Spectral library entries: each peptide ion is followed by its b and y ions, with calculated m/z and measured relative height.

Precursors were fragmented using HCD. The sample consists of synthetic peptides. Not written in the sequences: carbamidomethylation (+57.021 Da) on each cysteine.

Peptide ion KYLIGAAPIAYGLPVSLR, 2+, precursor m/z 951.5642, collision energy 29
175.119, 6% y1
288.203, 2% y2
292.166, 7% b2
375.235, 3% y3
405.250, 17% b3
518.334, 22% b4
571.356, 15% y5
575.355, 6% b5
593.353, 3% y11^2
646.392, 16% b6
684.440, 2% y6
717.429, 47% b7
741.462, 11% y7
814.482, 2% b8
887.517, 1% y17^2
904.525, 9% y8
927.566, 4% b9
975.562, 12% y9
998.603, 3% b10
1088.646, 3% y10
1161.667, 2% b11
1185.699, 100% y11
1256.736, 27% y12
1327.773, 9% y13
1331.772, 3% b13
1384.795, 33% y14
1497.879, 7% y15

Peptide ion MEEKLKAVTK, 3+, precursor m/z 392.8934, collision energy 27
147.113, 23% y1
248.160, 24% y2
261.090, 17% b2
273.684, 3% y5^2
330.226, 3% y6^2
347.229, 8% y3
380.207, 1% b6^2
390.133, 3% b3
394.274, 18% y7^2
418.266, 27% y4
458.795, 46% y8^2
465.260, 4% b8^2
515.784, 1% b9^2
518.228, 1% b4
523.316, 100% y9^2
546.361, 14% y5
631.312, 3% b5
659.445, 23% y6
787.540, 7% y7

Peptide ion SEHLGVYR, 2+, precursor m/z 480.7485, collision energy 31
175.119, 12% y1
217.082, 6% b2
338.182, 4% y2
354.141, 47% b3
372.711, 68% y6^2
437.233, 7% y7^2
467.225, 5% b4
494.272, 100% y4
524.246, 3% b5
607.356, 84% y5
623.315, 3% b6
744.415, 27% y6

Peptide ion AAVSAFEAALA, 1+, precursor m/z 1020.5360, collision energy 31
242.150, 37% b3
329.182, 35% b4
400.219, 49% b5
547.287, 47% b6
676.330, 83% b7
747.367, 100% b8
818.404, 55% b9

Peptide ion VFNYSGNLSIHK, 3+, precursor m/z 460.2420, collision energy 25
147.113, 13% y1
242.648, 2% y4^2
247.144, 41% b2
284.172, 24% y2
299.190, 3% y5^2
356.211, 2% y6^2
361.187, 11% b3
384.722, 5% y7^2
397.256, 9% y3
428.238, 20% y8^2
484.288, 36% y4
509.769, 51% y9^2
524.250, 3% b4
566.791, 84% y10^2
597.372, 14% y5
640.325, 69% y11^2
711.415, 10% y6
768.436, 44% y7
782.347, 4% b7
855.468, 100% y8
1018.532, 23% y9
1132.575, 2% y10

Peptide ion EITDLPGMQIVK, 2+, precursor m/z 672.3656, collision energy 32
147.113, 5% y1
243.134, 14% b2
246.181, 3% y2
359.265, 2% y3
386.723, 6% y7^2
459.209, 13% b4
487.324, 3% y4
572.293, 2% b5
618.364, 2% y5
675.386, 8% y6
772.439, 100% y7
885.523, 12% y8
1000.550, 10% y9
1101.597, 24% y10

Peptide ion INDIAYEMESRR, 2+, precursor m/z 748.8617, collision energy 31
175.119, 34% y1
228.134, 14% b2
331.220, 2% y2
343.161, 69% b3
404.193, 2% y6^2
418.252, 12% y3
456.245, 6% b4
485.724, 6% y7^2
521.243, 9% y8^2
527.282, 5% b5
547.295, 2% y4
577.785, 100% y9^2
635.298, 10% y10^2
678.335, 11% y5
692.320, 19% y11^2
807.378, 6% y6
819.388, 1% b7
970.441, 9% y7
1041.478, 12% y8
1154.562, 1% y9
1269.589, 3% y10
1322.604, 7% b11

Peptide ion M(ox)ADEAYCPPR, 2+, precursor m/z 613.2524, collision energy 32
175.119, 16% y1
219.080, 59% b2
272.172, 9% y2
334.107, 29% b3
369.224, 96% y3
463.149, 16% b4
529.255, 64% y4
534.186, 11% b5
692.318, 87% y5
697.250, 3% b6
763.356, 82% y6
892.398, 71% y7
1007.425, 100% y8
1078.462, 26% y9

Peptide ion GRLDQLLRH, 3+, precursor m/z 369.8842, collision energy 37
156.077, 47% y1
213.135, 4% y3^2
214.130, 35% b2
221.624, 2% b4^2
269.677, 2% y4^2
312.178, 23% y2
327.214, 11% b3
425.262, 52% y3
442.241, 100% b4
538.346, 11% y4
570.299, 23% b5
683.383, 2% b6

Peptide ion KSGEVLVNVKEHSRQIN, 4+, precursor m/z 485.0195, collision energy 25
133.061, 17% y1
307.679, 4% b6^2
402.198, 12% b4
408.886, 12% y10^3
440.914, 4% b12^3
441.909, 25% y11^3
479.604, 17% y12^3
501.267, 67% b5
506.270, 17% y8^2
555.804, 17% y9^2
602.339, 17% b16^3
603.659, 17% y16^3
612.826, 100% y10^2
614.351, 54% b6
617.337, 4% y5
662.360, 58% y11^2
718.902, 12% y12^2

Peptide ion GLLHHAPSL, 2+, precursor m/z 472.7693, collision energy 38
110.071, 69% Imm-H
132.102, 27% y1
171.113, 25% b2
219.134, 35% y2
279.661, 8% b5^2
284.197, 2% b3
315.180, 17% b6^2
316.187, 67% y3
331.174, 2% y6^2
363.706, 9% b7^2
387.224, 11% y4
387.716, 3% y7^2
407.222, 4% b8^2
421.256, 36% b4
524.283, 13% y5
558.315, 57% b5
629.352, 100% b6
661.342, 10% y6
726.405, 1% b7
774.426, 3% y7
813.437, 2% b8

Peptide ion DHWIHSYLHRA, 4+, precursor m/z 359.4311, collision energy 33
192.111, 32% y3^2
246.156, 46% y2
248.653, 15% y4^2
253.093, 92% b2
295.156, 23% y7^3
330.185, 9% y5^2
332.851, 1% y8^3
345.161, 20% b5^2
373.701, 17% y6^2
383.215, 100% y3
388.677, 13% b6^2
394.877, 1% y9^3
439.172, 35% b3
442.230, 22% y7^2
470.209, 1% b7^2
496.299, 39% y4
498.772, 2% y8^2
552.257, 5% b4
659.362, 10% y5
689.315, 2% b5
746.394, 17% y6
776.347, 1% b6

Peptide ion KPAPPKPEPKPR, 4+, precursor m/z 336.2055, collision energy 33
136.589, 2% y2^2
175.119, 22% y1
226.155, 57% b2
249.163, 59% y4^2
272.172, 91% y2
297.192, 18% b3
316.859, 2% y8^3
349.210, 33% y9^3
358.726, 2% b7^2
362.211, 29% y6^2
394.245, 11% b4
400.267, 19% y3
405.240, 6% y11^3
423.248, 4% b8^2
426.259, 13% y7^2
474.785, 21% y8^2
491.298, 5% b5
497.319, 82% y4
523.311, 100% y9^2
558.830, 9% y10^2
619.393, 3% b6
626.362, 7% y5
723.415, 58% y6
851.510, 5% y7
948.562, 12% y8